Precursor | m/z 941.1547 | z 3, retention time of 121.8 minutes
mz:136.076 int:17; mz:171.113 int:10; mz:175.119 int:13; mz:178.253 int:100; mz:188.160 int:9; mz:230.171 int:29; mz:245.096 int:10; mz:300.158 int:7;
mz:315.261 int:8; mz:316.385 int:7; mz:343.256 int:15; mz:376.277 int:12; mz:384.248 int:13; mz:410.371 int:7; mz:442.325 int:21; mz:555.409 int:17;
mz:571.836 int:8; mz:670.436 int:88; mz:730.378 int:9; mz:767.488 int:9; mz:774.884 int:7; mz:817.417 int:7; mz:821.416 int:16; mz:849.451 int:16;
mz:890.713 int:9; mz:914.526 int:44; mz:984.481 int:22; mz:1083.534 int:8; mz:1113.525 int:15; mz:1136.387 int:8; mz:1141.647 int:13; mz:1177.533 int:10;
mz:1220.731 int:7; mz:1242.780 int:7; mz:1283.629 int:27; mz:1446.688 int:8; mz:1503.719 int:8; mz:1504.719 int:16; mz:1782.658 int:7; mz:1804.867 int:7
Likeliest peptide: (+229.16)-IVIDPM(+15.99)IGGLGYGIEYAYSIM(+15.99)ER (0.90)
Mods: a TMT 6/10/11-plex tag on the N-terminus, oxidation on M6 and oxidation on M21
Monoisotopic mass: 2820.4281 Da
Precursor error: +5.0 ppm
Matched intensity: 58%
Bonds covered: 9 of 22
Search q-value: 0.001
Source protein: CO dehydrogenase/acetyl-CoA synthase delta subunit, TIM barrel (Dhaf_2793, B8FX98)
Location: 211-233
Taxon: Desulfitobacterium hafniense
Neutral mass: 2820.442 Da
Order not fixed by the main ion series: I7-G9, L10-I14, E15-E22
What each peak is: 136.08: Imm-Y, 175.12: y1, 230.17: intact tag, 300.16: GIE internal, 315.26: a1, 343.26: b1, 442.33: b2, 555.41: b3, 670.44: b4, 767.49: b5, 821.42: y7-CH4SO, 914.53: b6, 984.48: y8-CH4SO, 1113.53: y9-CH4SO, 1141.65: b9, 1177.53: y9, 1283.63: y11-CH4SO, 1446.69: y12-CH4SO, 1503.72: y13-CH4SO

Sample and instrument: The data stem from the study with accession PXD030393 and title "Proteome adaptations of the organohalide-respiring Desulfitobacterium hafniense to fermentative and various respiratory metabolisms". This one is from Desulfitobacterium hafniense DCB-2. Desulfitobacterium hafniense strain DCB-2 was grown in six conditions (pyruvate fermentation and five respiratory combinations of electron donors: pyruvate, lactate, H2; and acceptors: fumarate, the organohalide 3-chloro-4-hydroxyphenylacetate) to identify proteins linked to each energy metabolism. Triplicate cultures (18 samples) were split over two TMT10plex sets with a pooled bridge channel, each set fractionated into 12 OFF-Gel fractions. The sample: strain: DCB-2; material: cells; extract: OFF-Gel peptide fraction; fraction: 01. enzyme=trypsin. Instrument and fragmentation method: Orbitrap Fusion Lumos, HCD.